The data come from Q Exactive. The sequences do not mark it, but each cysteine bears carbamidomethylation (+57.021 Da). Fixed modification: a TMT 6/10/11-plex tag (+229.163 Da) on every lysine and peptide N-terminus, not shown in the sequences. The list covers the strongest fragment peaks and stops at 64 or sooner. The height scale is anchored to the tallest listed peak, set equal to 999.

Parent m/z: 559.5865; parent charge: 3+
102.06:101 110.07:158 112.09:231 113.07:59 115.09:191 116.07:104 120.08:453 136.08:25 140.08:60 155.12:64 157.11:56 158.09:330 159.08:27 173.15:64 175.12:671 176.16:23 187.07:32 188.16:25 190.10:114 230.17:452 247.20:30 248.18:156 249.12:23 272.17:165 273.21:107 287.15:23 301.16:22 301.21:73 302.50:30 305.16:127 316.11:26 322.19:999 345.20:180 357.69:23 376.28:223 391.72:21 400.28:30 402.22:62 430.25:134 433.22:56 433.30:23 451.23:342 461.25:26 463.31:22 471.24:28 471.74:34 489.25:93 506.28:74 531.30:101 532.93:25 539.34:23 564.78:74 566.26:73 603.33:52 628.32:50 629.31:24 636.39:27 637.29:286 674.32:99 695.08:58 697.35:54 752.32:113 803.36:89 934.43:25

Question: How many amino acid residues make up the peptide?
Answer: A total of 12 residues.

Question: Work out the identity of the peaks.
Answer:
175.12: y1 +R
322.19: y2 +F
451.23: y3 +E
566.26: y4 +D
637.29: y5 +A
752.32: y6 +D
345.20: b1 +D
402.22: b2 +G
489.25: b3 +S
157.11: y1-H2O
158.09: y1-NH3
305.16: y2-NH3
433.22: y3-H2O
934.43: y8-H3PO4
471.24: b3-H2O
628.32: b4-NH3
357.69: b5-H3PO4^2
471.74: b7-H3PO4^2
564.78: b9-H3PO4^2
629.31: b10-H3PO4^2
461.25: a3
159.08: int. DA-CO
187.07: int. DA
301.16: int. GSR
316.11: int. ADE
102.06: imm(E)
112.09: imm(R-NH3)
120.08: imm(F)
230.17: intact tag

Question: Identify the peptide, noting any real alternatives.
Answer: DGSRS[Phospho]LDADEFR
Estimated probability: 0.95

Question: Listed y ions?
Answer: y1, y2, y3, y4, y5 and y6.